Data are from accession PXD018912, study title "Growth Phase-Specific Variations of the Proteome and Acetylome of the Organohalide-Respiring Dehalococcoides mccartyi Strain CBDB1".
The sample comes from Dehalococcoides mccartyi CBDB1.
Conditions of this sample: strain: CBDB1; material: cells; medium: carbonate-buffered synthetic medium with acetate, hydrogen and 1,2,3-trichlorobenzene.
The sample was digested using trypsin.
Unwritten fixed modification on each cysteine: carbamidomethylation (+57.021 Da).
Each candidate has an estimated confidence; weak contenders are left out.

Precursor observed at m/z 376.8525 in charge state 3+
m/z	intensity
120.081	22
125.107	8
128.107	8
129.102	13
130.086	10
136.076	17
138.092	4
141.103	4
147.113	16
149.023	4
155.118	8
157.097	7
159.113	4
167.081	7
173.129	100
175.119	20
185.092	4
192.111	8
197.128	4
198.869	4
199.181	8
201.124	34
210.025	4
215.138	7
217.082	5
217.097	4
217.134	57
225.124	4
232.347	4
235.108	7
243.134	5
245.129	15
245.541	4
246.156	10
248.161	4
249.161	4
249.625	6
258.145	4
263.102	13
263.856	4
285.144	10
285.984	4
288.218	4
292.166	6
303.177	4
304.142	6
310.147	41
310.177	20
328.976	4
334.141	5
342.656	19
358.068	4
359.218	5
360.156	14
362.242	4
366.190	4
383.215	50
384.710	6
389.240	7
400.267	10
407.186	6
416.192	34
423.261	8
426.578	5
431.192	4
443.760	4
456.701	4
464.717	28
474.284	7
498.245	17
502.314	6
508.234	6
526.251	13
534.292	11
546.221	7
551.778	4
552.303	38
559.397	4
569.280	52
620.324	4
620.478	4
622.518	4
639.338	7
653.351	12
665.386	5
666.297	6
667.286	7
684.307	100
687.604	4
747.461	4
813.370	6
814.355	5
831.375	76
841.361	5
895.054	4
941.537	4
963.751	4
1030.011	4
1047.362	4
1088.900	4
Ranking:
  LSPFDADHAR (firm, 99%)
Calculated monoisotopic mass: 1127.5360 Da | Explained intensity: 66% | Source protein: Peptide chain release factor 2 (prfB, A0A916KM19) | Residues: 191-200 | Species: Dehalococcoides mccartyi | Order not shown by the fragments: none
Explained peaks: 175.119 [y1+] | 246.156 [y2+] | 383.215 [y3+] | 192.111 [y3++] | 498.245 [y4+] | 249.625 [y4++] | 569.280 [y5+] | 285.144 [y5++] | 684.307 [y6+] | 342.656 [y6++] | 831.375 [y7+] | 416.192 [y7++] | 464.717 [y8++] | 310.147 [y8+++] | 508.234 [y9++] | 201.124 [b2+] | 366.190 [y3-NH3+] | 666.297 [y6-H2O+] | 667.286 [y6-NH3+] | 334.141 [y6-NH3++] | 813.370 [y7-H2O+] | 814.355 [y7-NH3+] | 407.186 [y7-H2O++] | 173.129 [a2+] | 157.097 [int SP-CO] | 167.081 [int SP-H2O] | 185.092 [int SP] | 217.134 [int PF-CO] | 235.108 [int FD-CO] | 245.129 [int PF] | 263.102 [int FD] | 360.156 [int PFD] | 431.192 [int PFDA] | 546.221 [int PFDAD] | 120.081 [Imm-F]